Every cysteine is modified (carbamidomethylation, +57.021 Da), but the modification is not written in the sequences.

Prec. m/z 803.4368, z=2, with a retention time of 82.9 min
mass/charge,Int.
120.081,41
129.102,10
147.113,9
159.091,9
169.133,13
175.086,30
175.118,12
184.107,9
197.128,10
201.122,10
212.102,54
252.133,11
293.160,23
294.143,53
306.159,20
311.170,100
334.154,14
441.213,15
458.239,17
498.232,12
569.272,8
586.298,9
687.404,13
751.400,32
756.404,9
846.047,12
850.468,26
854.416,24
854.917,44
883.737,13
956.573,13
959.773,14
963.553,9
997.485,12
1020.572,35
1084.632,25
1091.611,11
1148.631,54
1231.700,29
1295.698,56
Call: NPVFGAGLVGTM(ox)LSVK - very strong
Chemical formula: C72H120N18O21S
Intensity explained: 77%
Bonds covered: 9 of 15
Measured neutral mass: 1604.859 Da
Peaks accounted for:
- imm. F, 120.081
- y1-H2O, 129.102
- y1, 147.113
- internal PV-CO, 169.133
- a2, 184.107
- internal PV, 197.128
- internal LS, 201.122
- b2, 212.102
- b3-H2O, 293.160
- b3-NH3, 294.143
- b3, 311.170
- b4-NH3, 441.213
- b4, 458.239
- b5-NH3, 498.232
- b6-NH3, 569.272
- b6, 586.298
- y7-CH4SO, 687.404
- y7, 751.400
- b8, 756.404
- y8, 850.468
- y10-CH4SO, 956.573
- y9, 963.553
- y10, 1020.572
- y12-CH4SO, 1084.632
- y11, 1091.611
- y12, 1148.631
- y13-CH4SO, 1231.700
- y13, 1295.698

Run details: Sampled organism(s): Marchantia polymorpha. Sample conditions: run type: fraction series; material: thallus with rhizoids; pooled conditions: Tak-1, Tak-2, Mpfer-1, Mpmri-1; extract: strong cation exchange fractionation; fraction: SCX fraction 8. The protein sample was treated with trypsin for digestion. MS instrument: Q Exactive Plus | fragmentation: HCD.